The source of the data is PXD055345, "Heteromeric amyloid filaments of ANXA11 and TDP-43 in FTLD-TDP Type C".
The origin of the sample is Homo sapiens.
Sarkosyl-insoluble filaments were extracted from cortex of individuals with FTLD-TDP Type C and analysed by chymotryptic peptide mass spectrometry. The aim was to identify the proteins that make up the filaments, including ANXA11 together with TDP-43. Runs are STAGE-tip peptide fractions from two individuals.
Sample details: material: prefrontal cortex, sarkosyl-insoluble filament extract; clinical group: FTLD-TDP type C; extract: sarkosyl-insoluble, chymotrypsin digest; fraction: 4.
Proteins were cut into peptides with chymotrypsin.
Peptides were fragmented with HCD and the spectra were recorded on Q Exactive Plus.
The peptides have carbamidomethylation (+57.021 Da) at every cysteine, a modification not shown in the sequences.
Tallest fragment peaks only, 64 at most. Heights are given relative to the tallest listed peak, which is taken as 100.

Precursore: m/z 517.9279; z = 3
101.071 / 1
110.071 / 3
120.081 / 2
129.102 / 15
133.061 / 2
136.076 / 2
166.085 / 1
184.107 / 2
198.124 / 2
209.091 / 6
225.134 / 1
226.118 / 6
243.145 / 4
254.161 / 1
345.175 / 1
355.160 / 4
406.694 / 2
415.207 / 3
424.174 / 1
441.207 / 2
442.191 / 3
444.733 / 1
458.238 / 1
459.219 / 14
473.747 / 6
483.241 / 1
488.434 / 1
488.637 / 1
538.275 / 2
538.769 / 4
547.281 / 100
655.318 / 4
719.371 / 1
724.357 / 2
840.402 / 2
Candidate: NKTDPRSMNSRVF
Estimated confidence: 90%
PTMs: none | Chemical formula: C64H106N22O21S | Calculated mass: 1550.7624 Da | Precursor mass error: -0.3 ppm | Intensity explained: 72% | Bonds covered: 5 of 12 | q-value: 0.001 | Protein: Heterogeneous nuclear ribonucleoproteins C1/C2 (HNRNPC, P07910) | Residues: 7-19 | Precursor neutral mass: 1550.762 Da | Cleavage: one end was not made by the enzyme
Assigned peaks: y1 (166.09) | y7 (840.40) | y9 2+ (547.28) | y11 2+ (655.32) | y12 2+ (719.37) | b2 (243.15) | b4 (459.22) | y9-H2O 2+ (538.28) | y9-NH3 2+ (538.77) | b2-H2O (225.13) | b2-NH3 (226.12) | b4-H2O (441.21) | b4-NH3 (442.19) | int(PR) (254.16) | int(KTD) (345.18) | immonium F (120.08)